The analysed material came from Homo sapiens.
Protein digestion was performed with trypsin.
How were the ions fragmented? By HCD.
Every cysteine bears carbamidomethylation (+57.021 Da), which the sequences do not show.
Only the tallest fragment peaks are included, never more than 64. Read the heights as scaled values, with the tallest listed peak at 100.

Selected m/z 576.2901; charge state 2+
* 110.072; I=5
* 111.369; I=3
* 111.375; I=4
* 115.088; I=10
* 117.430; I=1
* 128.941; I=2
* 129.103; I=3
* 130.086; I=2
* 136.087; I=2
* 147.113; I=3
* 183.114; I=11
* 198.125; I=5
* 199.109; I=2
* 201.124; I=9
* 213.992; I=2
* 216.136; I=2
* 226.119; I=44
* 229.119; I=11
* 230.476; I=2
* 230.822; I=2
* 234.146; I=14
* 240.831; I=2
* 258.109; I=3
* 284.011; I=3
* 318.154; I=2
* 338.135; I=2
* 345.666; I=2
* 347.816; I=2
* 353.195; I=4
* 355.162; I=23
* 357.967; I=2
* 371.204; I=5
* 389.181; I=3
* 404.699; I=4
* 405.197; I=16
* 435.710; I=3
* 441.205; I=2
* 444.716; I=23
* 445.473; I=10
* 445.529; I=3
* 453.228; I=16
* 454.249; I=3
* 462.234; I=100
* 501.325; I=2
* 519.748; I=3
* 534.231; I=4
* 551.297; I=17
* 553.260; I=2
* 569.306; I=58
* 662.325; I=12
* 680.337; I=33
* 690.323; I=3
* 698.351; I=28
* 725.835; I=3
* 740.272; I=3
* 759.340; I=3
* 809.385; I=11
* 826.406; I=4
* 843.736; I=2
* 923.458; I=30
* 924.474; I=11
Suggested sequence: IDPQEPTHSK
Estimated confidence: 0.99
Modified residues: none
Monoisotopic mass: 1150.5619 Da
Explained intensity: 71%
Backbone bonds with an ion: 8 of 9
Organism: Homo sapiens
Precursor neutral mass: 1150.566 Da
Order not fixed by the main ion series: P6-T7
Identified fragments:
mz,ion
110.072,immonium H
129.103,y1-H2O
130.086,y1-NH3
147.113,y1
198.125,int. PQ-CO
199.109,int. PT
201.124,a2
216.136,y2-H2O
226.119,int. PQ
229.119,b2
234.146,y2
258.109,int. QE
353.195,y3-H2O
355.162,int. PQE
371.204,y3
404.699,y7-H2O++
405.197,y7-NH3++
453.228,y8-H2O++
462.234,y8++
519.748,y9++
551.297,y5-H2O
553.260,int. PQEPT
569.306,y5
690.323,int. PQEPTH
698.351,y6
809.385,y7-NH3
826.406,y7
923.458,y8